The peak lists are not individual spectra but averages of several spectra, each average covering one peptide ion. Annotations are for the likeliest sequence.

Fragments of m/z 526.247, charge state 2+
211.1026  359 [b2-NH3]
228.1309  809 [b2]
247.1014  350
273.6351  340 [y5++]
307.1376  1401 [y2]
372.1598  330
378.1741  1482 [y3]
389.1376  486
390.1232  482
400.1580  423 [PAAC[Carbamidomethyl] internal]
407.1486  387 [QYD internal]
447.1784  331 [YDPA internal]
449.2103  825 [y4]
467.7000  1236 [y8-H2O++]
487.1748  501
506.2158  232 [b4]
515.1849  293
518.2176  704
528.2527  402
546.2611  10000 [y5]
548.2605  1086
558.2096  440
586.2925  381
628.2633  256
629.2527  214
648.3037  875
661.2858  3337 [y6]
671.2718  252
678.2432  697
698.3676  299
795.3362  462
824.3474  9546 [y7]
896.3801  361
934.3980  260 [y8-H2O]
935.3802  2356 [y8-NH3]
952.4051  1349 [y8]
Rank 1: VQYDPAAC[Carbamidomethyl]K
Confidence in the match: 0.99
Alternatives: none
Chemical formula: C45H70N12O15S
Calculated mass: 1050.4804 Da
Intensity explained: 80%
Bonds covered: 7 of 8
Order not fixed by the main ion series: C8-K9

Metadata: Sample: Zea mays. The spectra were recorded with CID fragmentation.